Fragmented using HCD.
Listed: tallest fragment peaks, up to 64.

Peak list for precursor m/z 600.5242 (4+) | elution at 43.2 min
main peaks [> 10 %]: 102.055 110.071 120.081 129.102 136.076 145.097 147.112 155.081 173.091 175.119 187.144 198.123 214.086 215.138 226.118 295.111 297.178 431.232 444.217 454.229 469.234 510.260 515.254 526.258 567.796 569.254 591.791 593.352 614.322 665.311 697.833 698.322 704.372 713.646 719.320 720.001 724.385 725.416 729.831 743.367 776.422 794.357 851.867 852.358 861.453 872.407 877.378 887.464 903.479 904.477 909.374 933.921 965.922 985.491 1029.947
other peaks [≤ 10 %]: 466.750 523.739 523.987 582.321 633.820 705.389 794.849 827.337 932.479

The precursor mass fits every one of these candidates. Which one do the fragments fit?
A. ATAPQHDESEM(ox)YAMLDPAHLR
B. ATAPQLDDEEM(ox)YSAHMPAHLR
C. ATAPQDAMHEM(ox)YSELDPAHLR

B. b and y ions matched: 8 for A, 21 for B and 8 for C.

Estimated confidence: 99%
Ion assignments:
| m/z | ion |
|---|---|
| 226.12 | b3-H2O |
| 593.35 | y5 |
| 155.08 | b2-H2O |
| 591.79 | y10++ |
| 665.31 | y11++ |
| 102.06 | imm(E) |
| 719.32 | y18+++ |
| 510.26 | y9++ |
| 909.37 | y15++ |
| 136.08 | imm(Y) |
| 965.92 | y16++ |
| 173.09 | b2 |
| 724.39 | y6 |
| 145.10 | a2 |
| 729.83 | y12++ |
| 861.45 | y7 |
| 569.25 | PQLDD internal |
| 175.12 | y1 |
| 851.87 | y14++ |
| 431.23 | y7++ |
| 110.07 | imm(H) |
| 297.18 | y5++ |
| 933.92 | y16-CH4SO++ |
| 469.23 | b5 |
| 454.23 | PQLD internal |
| 877.38 | y15-CH4SO++ |
| 794.36 | y13++ |
| 1029.95 | y17++ |
| 697.83 | y12-CH4SO++ |
| 466.75 | y8++ |
| 932.48 | y8 |
| 582.32 | b6 |